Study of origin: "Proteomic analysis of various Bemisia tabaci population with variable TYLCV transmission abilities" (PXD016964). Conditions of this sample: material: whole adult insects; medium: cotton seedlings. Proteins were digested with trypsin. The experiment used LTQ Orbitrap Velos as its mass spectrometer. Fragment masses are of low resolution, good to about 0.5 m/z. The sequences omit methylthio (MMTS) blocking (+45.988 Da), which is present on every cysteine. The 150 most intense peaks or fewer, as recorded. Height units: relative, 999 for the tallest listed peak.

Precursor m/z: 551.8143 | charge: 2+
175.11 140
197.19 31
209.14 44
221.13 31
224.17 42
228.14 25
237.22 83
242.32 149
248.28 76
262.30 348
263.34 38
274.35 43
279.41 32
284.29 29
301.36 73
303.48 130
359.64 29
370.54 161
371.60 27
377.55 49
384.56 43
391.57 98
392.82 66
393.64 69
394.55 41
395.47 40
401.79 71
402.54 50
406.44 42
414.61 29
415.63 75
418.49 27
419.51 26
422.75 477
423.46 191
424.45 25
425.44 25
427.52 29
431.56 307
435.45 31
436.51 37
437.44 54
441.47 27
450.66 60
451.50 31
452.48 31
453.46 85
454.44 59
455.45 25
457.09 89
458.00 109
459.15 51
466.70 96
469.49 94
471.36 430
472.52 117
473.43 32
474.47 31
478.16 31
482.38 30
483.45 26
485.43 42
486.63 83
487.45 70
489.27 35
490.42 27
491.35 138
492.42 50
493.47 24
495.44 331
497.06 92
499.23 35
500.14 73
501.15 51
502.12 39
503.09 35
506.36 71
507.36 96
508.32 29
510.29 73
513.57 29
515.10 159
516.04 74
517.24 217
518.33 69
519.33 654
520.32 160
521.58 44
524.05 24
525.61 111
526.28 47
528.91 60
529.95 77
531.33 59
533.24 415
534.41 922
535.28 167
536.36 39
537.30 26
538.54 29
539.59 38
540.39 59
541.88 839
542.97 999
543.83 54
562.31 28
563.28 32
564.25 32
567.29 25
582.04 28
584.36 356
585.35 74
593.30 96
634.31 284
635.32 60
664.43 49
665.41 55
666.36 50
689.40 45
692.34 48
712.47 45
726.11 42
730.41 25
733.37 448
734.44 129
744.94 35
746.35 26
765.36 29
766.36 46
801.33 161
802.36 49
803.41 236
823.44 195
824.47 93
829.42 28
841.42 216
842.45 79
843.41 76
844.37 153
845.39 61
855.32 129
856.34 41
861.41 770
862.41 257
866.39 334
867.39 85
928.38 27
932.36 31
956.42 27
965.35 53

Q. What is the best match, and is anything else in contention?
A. LKQVDKESR [0.99]

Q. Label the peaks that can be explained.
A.
prec-H2O++ 542.97
y7 861.41
y4 519.33
y6 733.37
b5 584.36
y2 262.30
y8++ 495.44
y7++ 431.56
y5 634.31
y7 iso1 862.41
b7 841.42
b7-H2O 823.44
y4 iso1 520.32
y7-NH3 844.37
b2 242.32
y1 175.11
y6 iso1 734.44
b7 iso1 842.45
b5 iso1 585.35
y7-NH3 iso1 845.39
y5 iso1 635.32
b6 712.47
b2-H2O 224.17
b5-NH3 567.29

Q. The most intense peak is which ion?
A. That's prec-H2O++ at m/z 542.97, in other words the whole peptide after loss of water.

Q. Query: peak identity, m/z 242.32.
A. Peak at m/z 242.32, assigned b2: the first 2 residues (LK), charge 1+.

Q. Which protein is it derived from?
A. PurE domain-containing protein (BEMITA_LOCUS3432, A0A9P0A4H4), residues 409 to 417.